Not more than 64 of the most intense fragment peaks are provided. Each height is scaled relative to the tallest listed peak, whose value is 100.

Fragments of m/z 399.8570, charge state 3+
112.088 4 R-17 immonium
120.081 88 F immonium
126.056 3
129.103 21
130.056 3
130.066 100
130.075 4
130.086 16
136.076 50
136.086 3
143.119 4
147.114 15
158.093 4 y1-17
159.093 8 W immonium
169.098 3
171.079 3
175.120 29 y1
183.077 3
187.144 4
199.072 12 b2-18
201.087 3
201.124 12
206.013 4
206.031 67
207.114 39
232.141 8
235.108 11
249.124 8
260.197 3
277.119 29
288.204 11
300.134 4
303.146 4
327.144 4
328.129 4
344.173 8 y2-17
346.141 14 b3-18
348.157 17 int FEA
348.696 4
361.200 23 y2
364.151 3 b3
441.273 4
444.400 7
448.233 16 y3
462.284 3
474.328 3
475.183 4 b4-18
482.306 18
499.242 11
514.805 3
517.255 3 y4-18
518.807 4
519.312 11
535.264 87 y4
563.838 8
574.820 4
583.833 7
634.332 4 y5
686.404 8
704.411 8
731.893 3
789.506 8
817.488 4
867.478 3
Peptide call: ESFEAVSSWR (very strong)
Formula: C53H76N14O18 | Monoisotopic mass: 1196.5462 Da | Mass error: +2.5 ppm | Matched intensity: 37% | Organism: Homo sapiens | Order taken from the database: E1-F3, E4-A5

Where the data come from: The sample under study is from Homo sapiens. The protein sample was treated with trypsin for digestion. Fragmentation by HCD.